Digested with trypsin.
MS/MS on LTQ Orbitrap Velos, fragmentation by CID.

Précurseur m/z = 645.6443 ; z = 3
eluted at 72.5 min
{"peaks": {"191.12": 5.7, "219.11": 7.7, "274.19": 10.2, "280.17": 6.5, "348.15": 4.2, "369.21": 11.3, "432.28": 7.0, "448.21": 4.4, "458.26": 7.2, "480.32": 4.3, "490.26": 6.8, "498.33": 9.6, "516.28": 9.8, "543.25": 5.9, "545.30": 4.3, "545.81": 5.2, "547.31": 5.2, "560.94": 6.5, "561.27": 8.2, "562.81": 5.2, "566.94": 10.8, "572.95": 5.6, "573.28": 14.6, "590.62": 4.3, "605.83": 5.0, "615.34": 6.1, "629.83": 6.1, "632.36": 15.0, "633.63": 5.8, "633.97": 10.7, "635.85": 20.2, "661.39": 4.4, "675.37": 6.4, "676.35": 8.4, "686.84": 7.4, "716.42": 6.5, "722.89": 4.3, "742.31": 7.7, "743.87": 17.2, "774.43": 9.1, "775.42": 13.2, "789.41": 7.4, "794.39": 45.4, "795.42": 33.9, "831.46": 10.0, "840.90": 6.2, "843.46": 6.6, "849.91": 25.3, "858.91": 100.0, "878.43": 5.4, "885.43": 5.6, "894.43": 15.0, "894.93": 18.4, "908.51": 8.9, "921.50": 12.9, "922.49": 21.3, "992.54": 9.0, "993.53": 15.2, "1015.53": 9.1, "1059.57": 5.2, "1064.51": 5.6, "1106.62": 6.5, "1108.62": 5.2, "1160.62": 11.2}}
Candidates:
1. FAETNNLNFDLLSDHGK, probability 99%
PTMs: none; Chemical formula: C85H127N23O29; Calculated mass: 1933.9170 Da; Precursor error: -3.1 ppm; Neutral mass: 1933.911 Da
Peak assignments:
mz,ion
191.12,a2
219.11,b2
348.15,b3
543.25,y5
572.95,y15+++
573.28,y10++
629.83,y11++
686.84,y12++
743.87,y13++
794.39,y14++
849.91,y15-H2O++
858.91,y15++
885.43,y16-H2O++
894.43,y16++
894.93,y16++ isotope